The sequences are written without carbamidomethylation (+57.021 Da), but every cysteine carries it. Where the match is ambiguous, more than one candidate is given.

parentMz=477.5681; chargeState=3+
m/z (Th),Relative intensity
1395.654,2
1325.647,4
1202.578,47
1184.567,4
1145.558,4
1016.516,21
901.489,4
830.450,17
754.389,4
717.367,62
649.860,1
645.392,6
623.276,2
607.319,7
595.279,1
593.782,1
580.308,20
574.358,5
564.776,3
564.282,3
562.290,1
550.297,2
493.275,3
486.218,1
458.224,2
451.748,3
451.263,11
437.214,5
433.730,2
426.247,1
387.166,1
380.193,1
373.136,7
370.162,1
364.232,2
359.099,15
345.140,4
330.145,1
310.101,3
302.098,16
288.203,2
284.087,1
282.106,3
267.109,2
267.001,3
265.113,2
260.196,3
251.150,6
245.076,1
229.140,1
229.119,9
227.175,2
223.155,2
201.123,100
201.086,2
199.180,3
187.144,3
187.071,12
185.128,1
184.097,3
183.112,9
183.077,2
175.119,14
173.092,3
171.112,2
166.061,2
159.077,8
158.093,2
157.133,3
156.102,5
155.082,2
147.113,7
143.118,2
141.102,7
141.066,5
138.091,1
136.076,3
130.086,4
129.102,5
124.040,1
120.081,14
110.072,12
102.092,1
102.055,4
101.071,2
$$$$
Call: DLGEDALHEYLR - 99%
Modifications: none
Calculated mass: 1429.6838 Da
Mass error: -0.9 ppm
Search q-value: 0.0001
From protein: 10-formyltetrahydrofolate dehydrogenase (aldh1l2, A0A8M1RK21)
Location: 904-915
Protein's organism: Danio rerio
Observed mass: 1429.682 Da
Residues whose order the peaks leave open: D1-L2
What each peak is: 102.055 -> imm(E), 110.072 -> imm(H), 136.076 -> imm(Y), 143.118 -> internal LG-CO, 157.133 -> internal AL-CO, 158.093 -> y1-NH3, 159.077 -> internal GE-CO, 171.112 -> internal LG, 175.119 -> y1, 185.128 -> internal AL, 187.071 -> internal GE, 201.123 -> a2, 223.155 -> internal LH-CO, 229.119 -> b2, 245.076 -> internal ED, 251.150 -> internal LH, 267.109 -> internal HE, 284.087 -> internal GED-H2O, 288.203 -> y2, 302.098 -> internal GED, 373.136 -> internal GEDA, 380.193 -> internal LHE, 437.214 -> internal DALH, 451.263 -> y3, 564.282 -> y9-H2O++, 580.308 -> y4, 717.367 -> y5, 830.450 -> y6, 901.489 -> y7, 1016.516 -> y8, 1145.558 -> y9, 1184.567 -> y10-H2O, 1202.578 -> y10

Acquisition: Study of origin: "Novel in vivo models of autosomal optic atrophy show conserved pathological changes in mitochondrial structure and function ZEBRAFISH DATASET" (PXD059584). The analysed material came from Danio rerio. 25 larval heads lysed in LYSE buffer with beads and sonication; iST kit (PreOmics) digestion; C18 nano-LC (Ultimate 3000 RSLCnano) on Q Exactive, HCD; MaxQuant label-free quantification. The sample: material: larval heads. Proteolysis was carried out with trypsin. MS used: Q Exactive. Note that fragments of known charge are reported as if singly charged.